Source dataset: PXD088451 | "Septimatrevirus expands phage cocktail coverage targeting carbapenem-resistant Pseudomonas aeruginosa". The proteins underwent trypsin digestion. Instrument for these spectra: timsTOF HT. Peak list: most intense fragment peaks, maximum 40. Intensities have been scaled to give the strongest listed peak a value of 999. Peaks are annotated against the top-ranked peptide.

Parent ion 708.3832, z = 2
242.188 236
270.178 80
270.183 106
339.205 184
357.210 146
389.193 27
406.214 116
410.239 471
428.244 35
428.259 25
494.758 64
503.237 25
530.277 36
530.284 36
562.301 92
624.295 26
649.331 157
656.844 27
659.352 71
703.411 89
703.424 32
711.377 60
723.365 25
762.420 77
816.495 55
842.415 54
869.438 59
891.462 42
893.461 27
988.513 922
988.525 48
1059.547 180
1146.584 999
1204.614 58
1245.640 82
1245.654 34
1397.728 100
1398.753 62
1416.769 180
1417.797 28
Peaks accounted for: y3 = 406.21 | y5 = 562.30 | y6 = 649.33 | y7 = 762.42 | y8 = 891.46 | y9 = 988.51 | y9^2 = 494.76 | y10 = 1059.55 | y10^2 = 530.28 | y11 = 1146.58 | y12 = 1245.65 | b2 = 270.18 | b3 = 357.21 | b4 = 428.24 | y3-17 = 389.19 | b3-18 = 339.21 | b4-18 = 410.24 | b9-18 = 893.46 | a2 = 242.19
Shortlist: {"[Carbamidomethyl]-IVSAPELSGVQMK": "90%"}
Modified residues: carbamidomethylation on the N-terminus
Chemical formula: C61H106N16O20S
Precursor mass error: +2.0 ppm
Intensity explained: 76%
Bond coverage: 9 of 12
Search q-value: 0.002
Neutral mass: 1414.752 Da